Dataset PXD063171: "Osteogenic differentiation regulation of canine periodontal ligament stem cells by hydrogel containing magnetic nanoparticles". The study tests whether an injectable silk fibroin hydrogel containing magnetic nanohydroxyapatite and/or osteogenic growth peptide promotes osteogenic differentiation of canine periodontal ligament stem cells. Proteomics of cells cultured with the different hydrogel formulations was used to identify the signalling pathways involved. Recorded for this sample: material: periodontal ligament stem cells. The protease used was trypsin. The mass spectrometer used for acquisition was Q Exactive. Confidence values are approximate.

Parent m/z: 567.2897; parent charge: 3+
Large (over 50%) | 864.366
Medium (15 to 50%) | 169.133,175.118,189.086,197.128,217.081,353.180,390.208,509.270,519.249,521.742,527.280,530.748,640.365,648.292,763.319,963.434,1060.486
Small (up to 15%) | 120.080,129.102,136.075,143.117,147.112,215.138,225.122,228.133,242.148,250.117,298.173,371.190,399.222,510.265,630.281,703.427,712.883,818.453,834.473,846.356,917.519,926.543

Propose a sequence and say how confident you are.
- ELQVGIPVTDEESQR - 99%

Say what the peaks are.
{"169.133": "PV-CO internal", "175.118": "y1", "189.086": "TD-CO internal", "197.128": "PV internal", "215.138": "a2", "217.081": "TD internal", "225.122": "b2-H2O", "228.133": "QV internal", "242.148": "LQ internal", "298.173": "PVT internal", "353.180": "b3-H2O", "371.190": "b3", "390.208": "y3", "509.270": "b5-H2O", "519.249": "y4", "521.742": "y9-H2O 2+", "527.280": "b5", "530.748": "y9 2+", "630.281": "y5-H2O", "640.365": "b6", "648.292": "y5", "763.319": "y6", "846.356": "y7-H2O", "864.366": "y7", "963.434": "y8", "1060.486": "y9"}

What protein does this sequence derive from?
Sidoreflexin (SFXN3, A0A8C0NGZ0), residues 203 to 217.

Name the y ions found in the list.
y1, y3, y4, y5, y6, y7, y8 and y9.

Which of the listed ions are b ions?
b3, b5 and b6.